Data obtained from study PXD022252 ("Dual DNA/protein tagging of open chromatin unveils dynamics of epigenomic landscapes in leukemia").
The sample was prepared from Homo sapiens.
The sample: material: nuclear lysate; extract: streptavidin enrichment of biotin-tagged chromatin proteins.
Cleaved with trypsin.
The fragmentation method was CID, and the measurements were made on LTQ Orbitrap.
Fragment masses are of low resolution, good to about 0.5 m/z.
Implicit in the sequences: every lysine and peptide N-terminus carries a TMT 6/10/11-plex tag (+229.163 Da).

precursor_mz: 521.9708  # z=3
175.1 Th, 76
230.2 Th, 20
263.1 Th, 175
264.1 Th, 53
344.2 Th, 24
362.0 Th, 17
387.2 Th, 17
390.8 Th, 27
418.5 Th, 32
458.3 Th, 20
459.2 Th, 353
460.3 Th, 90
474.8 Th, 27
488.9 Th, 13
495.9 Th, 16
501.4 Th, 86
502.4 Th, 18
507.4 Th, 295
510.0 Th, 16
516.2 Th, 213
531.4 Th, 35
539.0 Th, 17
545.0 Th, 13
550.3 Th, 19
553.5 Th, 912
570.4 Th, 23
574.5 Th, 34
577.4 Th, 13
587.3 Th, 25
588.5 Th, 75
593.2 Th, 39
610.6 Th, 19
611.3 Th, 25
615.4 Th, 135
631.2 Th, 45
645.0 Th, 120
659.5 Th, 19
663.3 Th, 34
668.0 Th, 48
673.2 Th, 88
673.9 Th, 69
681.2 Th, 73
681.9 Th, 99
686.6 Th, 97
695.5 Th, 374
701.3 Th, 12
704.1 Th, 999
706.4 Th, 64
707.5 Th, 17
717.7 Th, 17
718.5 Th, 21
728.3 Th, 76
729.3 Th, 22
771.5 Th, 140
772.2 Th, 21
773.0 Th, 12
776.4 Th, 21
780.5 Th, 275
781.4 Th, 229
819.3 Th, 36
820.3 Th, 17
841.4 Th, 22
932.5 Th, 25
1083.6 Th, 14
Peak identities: no ion series assigned
Candidate: unknown
Neutral mass: 1562.891 Da